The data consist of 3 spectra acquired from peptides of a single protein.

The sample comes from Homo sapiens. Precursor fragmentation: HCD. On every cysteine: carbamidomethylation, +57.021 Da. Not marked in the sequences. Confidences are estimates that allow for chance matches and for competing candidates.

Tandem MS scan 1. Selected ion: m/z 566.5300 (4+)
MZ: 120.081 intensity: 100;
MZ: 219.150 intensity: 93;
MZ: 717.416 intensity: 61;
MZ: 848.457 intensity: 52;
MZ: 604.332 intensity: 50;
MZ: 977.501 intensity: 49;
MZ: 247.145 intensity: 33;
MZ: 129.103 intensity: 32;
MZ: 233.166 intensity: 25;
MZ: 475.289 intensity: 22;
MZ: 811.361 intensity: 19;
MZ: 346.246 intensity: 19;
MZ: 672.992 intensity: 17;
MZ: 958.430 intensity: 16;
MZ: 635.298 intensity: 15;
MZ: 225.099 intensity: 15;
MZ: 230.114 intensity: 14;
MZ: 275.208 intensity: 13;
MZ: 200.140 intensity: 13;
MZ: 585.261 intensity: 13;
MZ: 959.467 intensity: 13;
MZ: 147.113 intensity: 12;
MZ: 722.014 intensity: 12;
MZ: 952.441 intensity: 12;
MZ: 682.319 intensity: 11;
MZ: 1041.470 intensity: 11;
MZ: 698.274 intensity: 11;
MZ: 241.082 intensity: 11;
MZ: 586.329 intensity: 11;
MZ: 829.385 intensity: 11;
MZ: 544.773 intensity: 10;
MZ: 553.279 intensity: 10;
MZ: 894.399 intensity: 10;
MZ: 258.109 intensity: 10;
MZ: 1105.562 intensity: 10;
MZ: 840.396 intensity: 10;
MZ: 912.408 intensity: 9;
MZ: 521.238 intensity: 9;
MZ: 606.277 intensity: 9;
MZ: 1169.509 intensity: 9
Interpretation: VFISHSQEETQEMLEEAKK
Confidence: confident
Also possible: -
Annotation: 120.08 immonium F, 129.10 y1-H2O, 147.11 y1, 200.14 internal AK, 219.15 a2, 225.10 internal SH, 230.11 internal TQ, 247.15 b2, 258.11 internal QE, 275.21 y2, 346.25 y3, 475.29 y4, 544.77 y9-NH3++, 553.28 y9++, 604.33 y5, 635.30 y16+++, 672.99 y17+++, 717.42 y6, 722.01 y18+++, 840.40 y14++, 848.46 y7, 952.44 y16++, 977.50 y8, 1105.56 y9

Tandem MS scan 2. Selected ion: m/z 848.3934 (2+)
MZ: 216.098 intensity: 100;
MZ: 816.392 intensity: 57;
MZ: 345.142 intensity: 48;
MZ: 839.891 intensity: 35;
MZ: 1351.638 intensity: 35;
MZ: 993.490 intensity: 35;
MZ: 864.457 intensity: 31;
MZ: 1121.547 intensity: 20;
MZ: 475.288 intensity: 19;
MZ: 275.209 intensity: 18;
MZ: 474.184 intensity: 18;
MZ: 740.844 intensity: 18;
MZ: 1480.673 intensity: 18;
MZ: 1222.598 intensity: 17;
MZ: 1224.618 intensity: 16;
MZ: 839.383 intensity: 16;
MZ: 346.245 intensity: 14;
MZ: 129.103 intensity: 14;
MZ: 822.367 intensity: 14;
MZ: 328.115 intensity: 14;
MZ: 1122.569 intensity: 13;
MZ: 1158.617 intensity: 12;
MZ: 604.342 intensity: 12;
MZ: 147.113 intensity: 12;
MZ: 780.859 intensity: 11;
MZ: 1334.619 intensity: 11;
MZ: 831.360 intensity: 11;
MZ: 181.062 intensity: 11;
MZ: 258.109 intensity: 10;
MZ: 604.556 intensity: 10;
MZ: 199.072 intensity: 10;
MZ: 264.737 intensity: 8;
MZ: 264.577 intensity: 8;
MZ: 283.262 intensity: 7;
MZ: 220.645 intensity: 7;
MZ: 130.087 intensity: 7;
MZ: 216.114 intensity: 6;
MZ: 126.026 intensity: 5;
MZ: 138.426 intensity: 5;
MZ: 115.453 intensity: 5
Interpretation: SQEETQEM(ox)LEEAKK
Confidence: confident
Also possible: -
Annotation: 129.10 y1-H2O, 130.09 y1-NH3, 147.11 y1, 199.07 b2-NH3, 216.10 b2, 258.11 internal QE, 275.21 y2, 328.12 b3-NH3, 345.14 b3, 346.25 y3, 474.18 b4, 475.29 y4, 740.84 y12++, 816.39 precursor-CH4SO++, 839.38 precursor-H2O++, 839.89 precursor-NH3++, 864.46 y7, 993.49 y8, 1121.55 y9, 1222.60 y10, 1334.62 y11-NH3, 1351.64 y11, 1480.67 y12

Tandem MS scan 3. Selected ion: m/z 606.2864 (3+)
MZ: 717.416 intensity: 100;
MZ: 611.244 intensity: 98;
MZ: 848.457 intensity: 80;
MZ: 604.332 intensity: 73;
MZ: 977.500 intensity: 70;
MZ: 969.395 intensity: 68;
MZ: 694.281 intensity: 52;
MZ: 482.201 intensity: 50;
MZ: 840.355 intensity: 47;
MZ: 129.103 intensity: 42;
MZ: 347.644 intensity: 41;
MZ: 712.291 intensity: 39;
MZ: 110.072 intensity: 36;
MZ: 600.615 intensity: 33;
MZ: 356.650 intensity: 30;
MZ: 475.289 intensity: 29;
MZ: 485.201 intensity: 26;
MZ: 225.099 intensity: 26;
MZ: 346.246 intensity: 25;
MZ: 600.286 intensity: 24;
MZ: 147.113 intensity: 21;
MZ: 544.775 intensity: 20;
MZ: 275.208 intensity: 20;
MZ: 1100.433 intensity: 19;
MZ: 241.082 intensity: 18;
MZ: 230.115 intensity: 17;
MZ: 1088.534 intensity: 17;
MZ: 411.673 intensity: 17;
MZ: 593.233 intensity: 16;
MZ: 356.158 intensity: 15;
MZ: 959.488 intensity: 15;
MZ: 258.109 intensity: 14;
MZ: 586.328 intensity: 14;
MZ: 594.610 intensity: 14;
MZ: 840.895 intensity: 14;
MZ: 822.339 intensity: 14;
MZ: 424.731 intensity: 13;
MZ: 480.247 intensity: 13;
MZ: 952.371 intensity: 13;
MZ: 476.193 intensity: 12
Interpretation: HSQEETQEMLEEAKK
Confidence: confident
Also possible: -
Annotation: 110.07 immonium H, 129.10 y1-H2O, 147.11 y1, 225.10 b2, 230.12 internal TQ, 258.11 internal QE, 275.21 y2, 346.25 y3, 347.64 b6-H2O++, 356.65 b6++, 411.67 b7-H2O++, 424.73 y7++, 475.29 y4, 476.19 b8-H2O++, 480.25 y8-H2O++, 482.20 b4, 485.20 b8++, 544.78 y9-NH3++, 593.23 b5-H2O, 600.29 precursor-H2O+++, 600.62 precursor-NH3+++, 604.33 y5, 611.24 b5, 694.28 b6-H2O, 712.29 b6, 717.42 y6, 822.34 b7-H2O, 840.36 b7, 848.46 y7, 952.37 b8-NH3, 959.49 y8-H2O, 969.40 b8, 977.50 y8, 1088.53 y9-NH3, 1100.43 b9

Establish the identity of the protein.
Prefoldin subunit 4 (PFDN4, Q9NQP4).

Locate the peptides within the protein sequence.
VFISHSQEETQEMLEEAKK (74-92), HSQEETQEMLEEAKK (78-92), SQEETQEMLEEAKK (79-92).

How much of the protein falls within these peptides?
Coverage = 19/134 residues = 14%.